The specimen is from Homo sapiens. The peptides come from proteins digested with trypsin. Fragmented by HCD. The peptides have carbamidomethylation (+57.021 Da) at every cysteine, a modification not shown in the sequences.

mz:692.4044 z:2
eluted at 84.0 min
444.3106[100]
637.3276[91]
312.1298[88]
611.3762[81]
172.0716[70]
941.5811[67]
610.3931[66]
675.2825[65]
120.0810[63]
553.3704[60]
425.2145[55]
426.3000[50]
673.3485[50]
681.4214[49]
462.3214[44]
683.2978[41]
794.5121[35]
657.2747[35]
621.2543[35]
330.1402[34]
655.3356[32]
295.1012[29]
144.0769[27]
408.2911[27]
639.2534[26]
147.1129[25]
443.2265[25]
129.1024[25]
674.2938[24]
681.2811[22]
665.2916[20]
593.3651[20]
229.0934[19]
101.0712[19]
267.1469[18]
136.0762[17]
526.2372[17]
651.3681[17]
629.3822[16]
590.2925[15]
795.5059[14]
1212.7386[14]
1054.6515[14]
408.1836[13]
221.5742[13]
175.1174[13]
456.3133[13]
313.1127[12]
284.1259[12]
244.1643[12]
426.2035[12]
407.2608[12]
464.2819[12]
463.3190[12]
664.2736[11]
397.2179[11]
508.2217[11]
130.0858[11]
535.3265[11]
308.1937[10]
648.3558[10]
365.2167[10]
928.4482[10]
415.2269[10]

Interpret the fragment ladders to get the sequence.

Neutral precursor mass: 1382.794 Da, from m/z 692.4044 at charge 2+.

y series, C-terminal end first, starting from the mass of water plus a proton (19.018):
y1 147.1129: +128.0951 = K
y? 456.3133: +309.2004 = an open gap
y? 553.3704: +97.0571 = P
y? 610.3931: +57.0227 = G
y? 681.4214: +71.0283 = A
y? 794.5121: +113.0907 = L/I
y? 941.5811: +147.0690 = F
y? 1054.6515: +113.0704 = L/I
y? 1212.7386: +158.0871 = a gap that fits A + S, or G + T (order open)
Last y ion to MH+: 171.06 = a gap that fits G + N (order open)

b fragments, read from the N-terminus, starting with one proton (1.007):
b? 172.0716: +171.0643 = a gap that fits G + N (order open)
b? 229.0934: +57.0218 = G
b? 330.1402: +101.0468 = T
b? 443.2265: +113.0863 = L/I
b? 590.2925: +147.0660 = F

Putting the steps together: <171.0643>GTLFLAGP<309.2004>K. This is not a full sequence. L = Leu or Ile.

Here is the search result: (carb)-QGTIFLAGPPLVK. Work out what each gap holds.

171.0643 Da is (carb)-Q, whose residues add up to 171.064.
309.2004 Da is PLV, whose residues add up to 309.205.
Total: 1382.792 Da calculated, 1382.794 Da from the precursor.

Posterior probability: 99%
Ions assigned:
imm Q	101.0712
imm F	120.0810
y1-H2O	129.1024
y1-NH3	130.0858
a1	144.0769
y1	147.1129
b1	172.0716
b2	229.0934
b3-H2O	312.1298
b3-NH3	313.1127
b3	330.1402
internal-GPPL	365.2167
a4	415.2269
b4-H2O	425.2145
b4-NH3	426.2035
b4	443.2265
y4	456.3133
y5	553.3704
b5	590.2925
y6-NH3	593.3651
y6	610.3931
y7	681.4214
y8	794.5121
y9	941.5811
y10	1054.6515
y12	1212.7386